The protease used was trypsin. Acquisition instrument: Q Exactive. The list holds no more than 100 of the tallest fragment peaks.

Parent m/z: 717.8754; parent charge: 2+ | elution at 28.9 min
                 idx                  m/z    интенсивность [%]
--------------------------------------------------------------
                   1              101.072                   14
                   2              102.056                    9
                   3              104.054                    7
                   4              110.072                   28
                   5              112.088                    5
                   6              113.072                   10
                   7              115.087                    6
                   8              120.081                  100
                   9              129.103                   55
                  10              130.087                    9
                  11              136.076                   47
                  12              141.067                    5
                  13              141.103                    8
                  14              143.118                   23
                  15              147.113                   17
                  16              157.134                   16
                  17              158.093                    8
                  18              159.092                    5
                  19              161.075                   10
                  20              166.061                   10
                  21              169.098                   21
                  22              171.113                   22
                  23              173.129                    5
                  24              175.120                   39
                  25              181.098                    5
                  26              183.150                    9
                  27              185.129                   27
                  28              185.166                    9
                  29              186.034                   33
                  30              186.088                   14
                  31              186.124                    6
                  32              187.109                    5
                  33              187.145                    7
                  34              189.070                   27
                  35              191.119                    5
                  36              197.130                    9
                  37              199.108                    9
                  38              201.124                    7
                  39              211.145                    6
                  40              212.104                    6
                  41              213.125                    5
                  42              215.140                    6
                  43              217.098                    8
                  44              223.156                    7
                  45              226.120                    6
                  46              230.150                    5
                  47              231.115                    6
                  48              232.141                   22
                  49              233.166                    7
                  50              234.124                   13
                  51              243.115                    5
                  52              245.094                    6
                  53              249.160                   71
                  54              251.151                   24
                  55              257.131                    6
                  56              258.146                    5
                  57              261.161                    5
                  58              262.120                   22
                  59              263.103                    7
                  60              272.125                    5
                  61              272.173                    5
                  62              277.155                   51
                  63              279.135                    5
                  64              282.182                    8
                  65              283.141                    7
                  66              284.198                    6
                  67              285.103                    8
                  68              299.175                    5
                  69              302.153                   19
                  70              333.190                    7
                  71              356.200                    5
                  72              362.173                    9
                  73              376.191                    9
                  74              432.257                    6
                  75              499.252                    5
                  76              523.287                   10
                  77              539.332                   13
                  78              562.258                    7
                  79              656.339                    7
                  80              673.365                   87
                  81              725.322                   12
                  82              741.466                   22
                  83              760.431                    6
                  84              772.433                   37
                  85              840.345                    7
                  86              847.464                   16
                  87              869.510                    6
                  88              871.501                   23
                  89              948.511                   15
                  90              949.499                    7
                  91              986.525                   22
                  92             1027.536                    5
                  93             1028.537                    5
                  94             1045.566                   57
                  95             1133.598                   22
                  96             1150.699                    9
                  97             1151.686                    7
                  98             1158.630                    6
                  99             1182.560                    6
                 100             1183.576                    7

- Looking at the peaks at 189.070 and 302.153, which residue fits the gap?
  Delta = 113.083; match: leucine or isoleucine (L/I) (residue mass 113.084).

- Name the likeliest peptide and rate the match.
  1) GMIFDVVPSNTVR 99%

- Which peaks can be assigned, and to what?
  M immonium at 104.054, R-NH3 immonium at 112.088, F immonium at 120.081, y1-NH3 at 158.093, a2 at 161.075, y1 at 175.120, b2 at 189.070, b3 at 302.153, internal FDV at 362.173, internal PSNTV at 499.252, y6-NH3 at 656.339, y6 at 673.365, y7 at 772.433, y8 at 871.501, y9 at 986.525, y10 at 1133.598

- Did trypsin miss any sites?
  The peptide contains none.

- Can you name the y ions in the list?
  y1, y6, y7, y8, y9 and y10.